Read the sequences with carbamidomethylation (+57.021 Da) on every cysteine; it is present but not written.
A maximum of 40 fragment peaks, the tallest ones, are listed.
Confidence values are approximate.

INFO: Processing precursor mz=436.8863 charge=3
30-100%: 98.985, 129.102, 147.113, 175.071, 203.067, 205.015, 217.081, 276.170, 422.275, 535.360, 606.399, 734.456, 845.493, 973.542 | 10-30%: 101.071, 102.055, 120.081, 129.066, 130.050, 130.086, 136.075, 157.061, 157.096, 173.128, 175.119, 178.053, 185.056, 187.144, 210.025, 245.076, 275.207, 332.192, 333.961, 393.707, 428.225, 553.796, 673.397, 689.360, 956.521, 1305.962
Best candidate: DSDEQGAAIFKK
Conf.: confident
Modifications: none
Theoretical neutral mass: 1307.6357 Da
Mass error: +1.0 ppm
Intensity explained: 67%
Protein match: Amino acid/amide ABC transporter substrate-binding protein, HAAT family (SAMN05444388_105126, A0A1M5NUA1)
Residues: 607-618
Protein's organism: Flavobacterium johnsoniae
Assignments: 101.071 (Q immonium), 102.055 (E immonium), 120.081 (F immonium), 129.066 (internal-GA), 129.102 (y(1)-H2O), 130.086 (y(1)-NH3), 147.113 (y(1)), 175.071 (a(2)), 185.056 (b(2)-H2O), 203.067 (b(2)), 217.081 (internal-DE-CO), 245.076 (internal-DE), 275.207 (y(2)), 276.170 (internal-FK), 422.275 (y(3)), 535.360 (y(4)), 553.796 (y(10)++), 606.399 (y(5)), 734.456 (y(7)), 845.493 (y(8)-NH3), 973.542 (y(9)-H2O)

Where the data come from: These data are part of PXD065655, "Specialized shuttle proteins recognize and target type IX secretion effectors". The biological source of the sample is Flavobacterium johnsoniae. Recorded for this sample: strain: CJ1827 (streptomycin-resistant derivative of ATCC 17061); material: cell lysate; medium: Casitone Yeast Extract (CYE); extract: anti-GFP co-immunoprecipitation after DSSO cross-linking. The protein sample was treated with trypsin for digestion. MS used: Q Exactive Plus. Peaks come from MaxQuant's processed lists, in which most multiply charged fragments are given as 1+.